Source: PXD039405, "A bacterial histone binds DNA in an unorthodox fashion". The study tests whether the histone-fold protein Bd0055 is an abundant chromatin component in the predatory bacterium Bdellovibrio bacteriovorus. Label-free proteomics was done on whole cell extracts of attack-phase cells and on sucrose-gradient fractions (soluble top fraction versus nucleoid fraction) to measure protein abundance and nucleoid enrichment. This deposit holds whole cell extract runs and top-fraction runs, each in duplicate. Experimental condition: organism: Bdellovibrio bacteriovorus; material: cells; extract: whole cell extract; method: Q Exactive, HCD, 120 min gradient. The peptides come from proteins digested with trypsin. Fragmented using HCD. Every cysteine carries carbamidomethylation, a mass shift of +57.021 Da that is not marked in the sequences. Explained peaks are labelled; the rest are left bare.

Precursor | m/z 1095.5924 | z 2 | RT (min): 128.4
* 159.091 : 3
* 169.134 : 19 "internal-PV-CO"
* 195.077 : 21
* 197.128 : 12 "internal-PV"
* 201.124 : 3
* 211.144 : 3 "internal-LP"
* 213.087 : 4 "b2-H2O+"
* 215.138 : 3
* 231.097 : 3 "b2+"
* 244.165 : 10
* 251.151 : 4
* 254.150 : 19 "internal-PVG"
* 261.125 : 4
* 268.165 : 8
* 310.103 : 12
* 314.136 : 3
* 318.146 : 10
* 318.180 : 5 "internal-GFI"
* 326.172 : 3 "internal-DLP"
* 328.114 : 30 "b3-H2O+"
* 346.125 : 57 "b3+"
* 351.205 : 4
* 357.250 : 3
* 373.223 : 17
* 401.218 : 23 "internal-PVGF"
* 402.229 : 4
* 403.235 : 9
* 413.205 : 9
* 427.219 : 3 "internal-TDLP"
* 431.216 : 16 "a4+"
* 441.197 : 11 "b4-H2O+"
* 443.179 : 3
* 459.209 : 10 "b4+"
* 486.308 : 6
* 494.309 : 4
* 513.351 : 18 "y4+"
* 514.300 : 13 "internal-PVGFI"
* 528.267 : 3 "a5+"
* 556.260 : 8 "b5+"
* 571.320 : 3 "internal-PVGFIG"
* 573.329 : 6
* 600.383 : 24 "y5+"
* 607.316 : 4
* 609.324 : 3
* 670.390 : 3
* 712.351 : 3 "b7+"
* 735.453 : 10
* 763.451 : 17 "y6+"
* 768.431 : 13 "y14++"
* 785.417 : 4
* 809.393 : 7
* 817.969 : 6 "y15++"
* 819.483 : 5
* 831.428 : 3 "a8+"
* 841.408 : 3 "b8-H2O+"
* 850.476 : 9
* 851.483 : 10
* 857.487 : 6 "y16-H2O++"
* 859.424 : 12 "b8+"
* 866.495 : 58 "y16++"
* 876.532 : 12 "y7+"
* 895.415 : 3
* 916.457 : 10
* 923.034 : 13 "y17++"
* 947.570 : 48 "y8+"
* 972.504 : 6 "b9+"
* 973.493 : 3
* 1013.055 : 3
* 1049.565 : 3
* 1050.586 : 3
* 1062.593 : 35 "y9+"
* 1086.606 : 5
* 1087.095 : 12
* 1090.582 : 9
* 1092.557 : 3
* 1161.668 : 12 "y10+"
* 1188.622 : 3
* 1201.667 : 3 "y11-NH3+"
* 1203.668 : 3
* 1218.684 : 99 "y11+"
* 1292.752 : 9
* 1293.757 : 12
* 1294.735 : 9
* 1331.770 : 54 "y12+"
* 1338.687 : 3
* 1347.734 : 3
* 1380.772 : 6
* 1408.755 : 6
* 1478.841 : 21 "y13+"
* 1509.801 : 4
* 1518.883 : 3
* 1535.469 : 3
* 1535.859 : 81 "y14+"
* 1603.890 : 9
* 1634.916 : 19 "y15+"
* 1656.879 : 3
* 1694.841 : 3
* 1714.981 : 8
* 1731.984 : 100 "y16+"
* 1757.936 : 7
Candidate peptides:
1. ETDLPVGFIGVDALYSPIRK	almost certain
Modified residues: none; Mass error: -1.4 ppm; Matched intensity: 73%; Cleavages seen: 15 of 19; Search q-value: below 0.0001; Source protein: DNA-directed RNA polymerase subunit alpha (rpoA, Q6MJ36); Protein positions: 164-183; Protein's organism: Bdellovibrio bacteriovorus; Measured neutral mass: 2189.170 Da; Residues the ladder does not order: E1-T2, P17-K20